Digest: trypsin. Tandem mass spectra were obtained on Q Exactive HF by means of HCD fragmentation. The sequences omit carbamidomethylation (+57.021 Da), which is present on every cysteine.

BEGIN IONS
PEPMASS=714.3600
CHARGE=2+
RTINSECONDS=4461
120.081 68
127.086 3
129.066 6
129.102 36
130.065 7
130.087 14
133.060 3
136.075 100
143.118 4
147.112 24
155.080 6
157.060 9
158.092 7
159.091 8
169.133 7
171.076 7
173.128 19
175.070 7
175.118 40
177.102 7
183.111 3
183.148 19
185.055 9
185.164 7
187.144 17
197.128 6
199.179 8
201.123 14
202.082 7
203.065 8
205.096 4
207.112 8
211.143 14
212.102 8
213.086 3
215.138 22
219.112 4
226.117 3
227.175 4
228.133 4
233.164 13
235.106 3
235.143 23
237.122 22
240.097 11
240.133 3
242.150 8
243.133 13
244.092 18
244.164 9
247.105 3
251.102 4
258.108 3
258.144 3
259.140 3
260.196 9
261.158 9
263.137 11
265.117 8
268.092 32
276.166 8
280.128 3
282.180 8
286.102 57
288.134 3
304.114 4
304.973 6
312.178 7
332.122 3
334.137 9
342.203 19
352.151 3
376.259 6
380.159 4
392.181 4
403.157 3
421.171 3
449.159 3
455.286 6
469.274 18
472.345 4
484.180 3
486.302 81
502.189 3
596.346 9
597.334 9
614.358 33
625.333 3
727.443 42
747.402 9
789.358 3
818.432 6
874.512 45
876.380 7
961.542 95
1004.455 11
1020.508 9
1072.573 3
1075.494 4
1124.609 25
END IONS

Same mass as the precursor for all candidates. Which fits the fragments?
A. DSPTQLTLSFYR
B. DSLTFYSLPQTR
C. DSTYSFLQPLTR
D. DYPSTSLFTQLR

It's C: DSTYSFLQPLTR.

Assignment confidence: 99%
What each peak is:
- 120.081: F immonium
- 136.075: Y immonium
- 158.092: y1-NH3
- 175.070: a2
- 175.118: y1
- 183.148: int PL-CO
- 185.055: b2-H2O
- 187.144: int LT-CO
- 197.128: int LT-H2O
- 203.065: b2
- 207.112: int SF-CO
- 211.143: int PL
- 215.138: int LT
- 226.117: int QP
- 233.164: int FL-CO
- 235.106: int SF
- 237.122: int TY-CO
- 242.150: int LQ
- 247.105: int TY-H2O
- 251.102: int YS
- 259.140: y2-NH3
- 261.158: int FL
- 265.117: int TY
- 276.166: y2
- 286.102: b3-H2O
- 304.114: b3
- 334.137: int STY-H2O
- 352.151: int STY
- 469.274: y4-NH3
- 486.302: y4
- 596.346: y5-H2O
- 597.334: y5-NH3
- 614.358: y5
- 727.443: y6
- 874.512: y7
- 961.542: y8
- 1124.609: y9